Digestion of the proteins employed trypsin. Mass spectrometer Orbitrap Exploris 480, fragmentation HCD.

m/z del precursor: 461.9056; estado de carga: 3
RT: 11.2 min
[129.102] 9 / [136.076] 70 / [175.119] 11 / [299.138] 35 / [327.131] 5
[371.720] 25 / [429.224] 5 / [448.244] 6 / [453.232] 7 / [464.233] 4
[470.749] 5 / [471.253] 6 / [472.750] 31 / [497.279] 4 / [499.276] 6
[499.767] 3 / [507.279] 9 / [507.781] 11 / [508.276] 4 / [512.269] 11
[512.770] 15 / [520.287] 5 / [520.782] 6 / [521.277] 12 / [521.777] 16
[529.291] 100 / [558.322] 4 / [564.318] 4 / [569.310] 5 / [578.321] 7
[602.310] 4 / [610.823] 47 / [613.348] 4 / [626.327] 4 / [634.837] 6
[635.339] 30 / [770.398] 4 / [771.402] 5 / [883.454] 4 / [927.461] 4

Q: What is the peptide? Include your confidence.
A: {"YYLSDGERPKR": "99%"}

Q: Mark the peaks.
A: [(136.076, "Y immonium"), (175.119, "y1"), (299.138, "a2"), (327.131, "b2"), (371.720, "y6²⁺"), (464.233, "y8-NH3²⁺"), (472.750, "y8²⁺"), (520.287, "y9-H2O²⁺"), (520.782, "y9-NH3²⁺"), (529.291, "y9²⁺"), (602.310, "y10-NH3²⁺"), (610.823, "y10²⁺"), (927.461, "y8-NH3")]

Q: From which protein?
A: FeS assembly protein SufB (Amuc_0488, B2UNV6), residues 93 to 103.

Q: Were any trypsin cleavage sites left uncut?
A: 1, on the C-terminal side of K10.